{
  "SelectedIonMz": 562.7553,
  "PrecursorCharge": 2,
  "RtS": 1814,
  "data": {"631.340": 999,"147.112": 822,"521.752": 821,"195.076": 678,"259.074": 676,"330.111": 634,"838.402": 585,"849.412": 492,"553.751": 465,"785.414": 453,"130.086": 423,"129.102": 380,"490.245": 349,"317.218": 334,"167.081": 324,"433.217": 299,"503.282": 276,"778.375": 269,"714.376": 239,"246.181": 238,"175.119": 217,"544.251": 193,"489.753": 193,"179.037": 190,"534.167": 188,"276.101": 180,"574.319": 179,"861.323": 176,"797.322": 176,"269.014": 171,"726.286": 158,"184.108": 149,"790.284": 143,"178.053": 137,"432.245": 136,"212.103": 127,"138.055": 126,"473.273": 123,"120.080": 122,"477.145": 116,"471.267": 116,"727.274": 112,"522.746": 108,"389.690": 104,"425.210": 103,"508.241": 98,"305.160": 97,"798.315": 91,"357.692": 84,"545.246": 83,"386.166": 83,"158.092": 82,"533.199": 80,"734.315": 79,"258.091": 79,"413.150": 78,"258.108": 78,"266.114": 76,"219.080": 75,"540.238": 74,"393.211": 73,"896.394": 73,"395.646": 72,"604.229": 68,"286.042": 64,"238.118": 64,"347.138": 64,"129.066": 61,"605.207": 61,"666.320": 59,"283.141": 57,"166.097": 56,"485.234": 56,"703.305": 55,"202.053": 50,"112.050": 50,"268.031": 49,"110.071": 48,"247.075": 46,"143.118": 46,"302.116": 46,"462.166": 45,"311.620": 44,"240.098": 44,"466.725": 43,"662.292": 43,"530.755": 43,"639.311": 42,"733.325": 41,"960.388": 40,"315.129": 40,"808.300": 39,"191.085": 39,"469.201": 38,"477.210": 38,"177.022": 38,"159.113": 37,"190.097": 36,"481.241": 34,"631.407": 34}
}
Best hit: QM[Oxidation]AM[Oxidation]GAADAVK - 99%
PTMs: oxidation on M2 and oxidation on M4 | Precursor mass error: -3.7 ppm | Share of listed intensity explained: 54% | Bonds covered: 9 of 10
Fragment matches: 631.340 y7 | 147.112 y1 | 259.074 b2-NH3 | 330.111 b3-NH3 | 849.412 y9 | 553.751 precursor-H2O++ | 785.414 y9-CH4SO | 130.086 y1-NH3 | 129.102 y1-H2O | 317.218 y3 | 503.282 y5 | 778.375 y8 | 714.376 y8-CH4SO | 246.181 y2 | 534.167 b5-NH3 | 276.101 b2 | 574.319 y6 | 861.323 b9-H2O | 790.284 b8-H2O | 432.245 y4 | 212.103 b2-CH4SO | 477.145 b4-NH3 | 389.690 y8++ | 425.210 y9++ | 357.692 y8-CH4SO++ | 258.091 b2-H2O | 258.108 int(AAD) | 219.080 int(M[Oxidation]A) | 393.211 y9-CH4SO++ | 347.138 b3 | 129.066 int(GA) | 605.207 b6-NH3 | 283.141 b3-CH4SO | 530.755 precursor-CH4SO++ | 960.388 b10-H2O | 315.129 int(GAAD) | 808.300 b8 | 191.085 int(M[Oxidation]A-CO)

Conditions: The sample: organism: Brassica napus; material: rapeseed protein isolate; extract: alkaline extraction, acid precipitation, soluble at pH 7.2, ultrafiltration 3 kDa. Proteins were cut into peptides with trypsin. Data were collected with HCD fragmentation on Orbitrap Exploris 480.